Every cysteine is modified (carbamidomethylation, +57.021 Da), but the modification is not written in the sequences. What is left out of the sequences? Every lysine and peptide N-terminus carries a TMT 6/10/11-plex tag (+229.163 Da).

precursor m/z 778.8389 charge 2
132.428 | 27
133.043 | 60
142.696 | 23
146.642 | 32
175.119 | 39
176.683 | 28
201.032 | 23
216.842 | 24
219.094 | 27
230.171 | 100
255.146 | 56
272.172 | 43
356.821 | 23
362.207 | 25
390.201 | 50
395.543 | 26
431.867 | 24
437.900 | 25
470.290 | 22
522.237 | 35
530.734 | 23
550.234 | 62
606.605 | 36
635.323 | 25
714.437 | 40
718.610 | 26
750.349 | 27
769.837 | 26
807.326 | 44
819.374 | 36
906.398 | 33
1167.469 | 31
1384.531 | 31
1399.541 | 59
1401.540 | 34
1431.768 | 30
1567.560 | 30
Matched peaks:
- y(1), 175.119
- y(2), 272.172
- y(6), 807.326
- y(9), 1167.469
- b(1), 390.201
- b(2), 550.234
- b(4), 750.349
- y(2)-17, 255.146
- b(5)-18, 819.374
- a(1), 362.207
- a(2), 522.237
- a(3), 635.323
- precursor-18^2+, 769.837
- imm(C(cam)), 133.043
- whole tag, 230.171
Likeliest peptide: CCISSCCQPR
Chance of being right: 0.99
Source protein: Keratin associated protein 9-21 (Krtap9-21, A2A4M2) | Precursor neutral mass: 1555.663 Da

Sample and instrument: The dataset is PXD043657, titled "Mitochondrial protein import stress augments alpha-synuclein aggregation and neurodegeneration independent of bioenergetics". organism=Mus musculus. The sample: material: spinal cord, Triton X-100 insoluble fraction; extract: 0.5% Triton X-100 insoluble fraction. Protease for the digest: trypsin. Measured on Orbitrap Fusion Lumos.